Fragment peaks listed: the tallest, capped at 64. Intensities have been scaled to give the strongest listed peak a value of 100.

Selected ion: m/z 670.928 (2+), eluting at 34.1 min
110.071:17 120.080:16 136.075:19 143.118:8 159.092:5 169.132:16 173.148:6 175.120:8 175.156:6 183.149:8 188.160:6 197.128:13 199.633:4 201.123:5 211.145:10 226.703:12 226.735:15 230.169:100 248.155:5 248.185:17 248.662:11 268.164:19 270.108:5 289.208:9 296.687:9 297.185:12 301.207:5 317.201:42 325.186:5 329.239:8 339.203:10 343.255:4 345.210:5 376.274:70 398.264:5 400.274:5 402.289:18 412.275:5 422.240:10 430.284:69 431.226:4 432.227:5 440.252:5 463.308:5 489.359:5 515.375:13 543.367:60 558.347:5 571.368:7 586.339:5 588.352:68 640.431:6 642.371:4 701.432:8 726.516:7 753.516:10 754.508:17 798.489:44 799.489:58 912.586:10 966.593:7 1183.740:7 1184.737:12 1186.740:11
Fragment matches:
internal LP-CO	183.149
internal LP	211.145
intact tag	230.169
a1	289.208
b1	317.201
y1	376.274
a2	402.289
b2-H2O	412.275
b2	430.284
a3	515.375
b3	543.367
y3	588.352
y4	701.432
y5	798.489
Rank 1: [+229.1629]-SLLPLPDK[+229.1629] (0.99)
Modified residues: a TMT 6/10/11-plex tag on the N-terminus and a TMT 6/10/11-plex tag on K8
Chemical formula: C57[13C]8H111N11[15N]2O16
Calculated monoisotopic mass: 1339.8481 Da
Matched intensity: 52%
Backbone bonds with an ion: 6 of 7
Measured neutral mass: 1339.841 Da
Stretches of unproven order: P6-D7

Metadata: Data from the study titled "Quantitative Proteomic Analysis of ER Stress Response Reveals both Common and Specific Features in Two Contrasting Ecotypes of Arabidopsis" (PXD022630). Derived from Arabidopsis thaliana. Experimental condition: material: whole seedlings. Digested with trypsin. Fragment spectra were generated by HCD and measured on Q Exactive.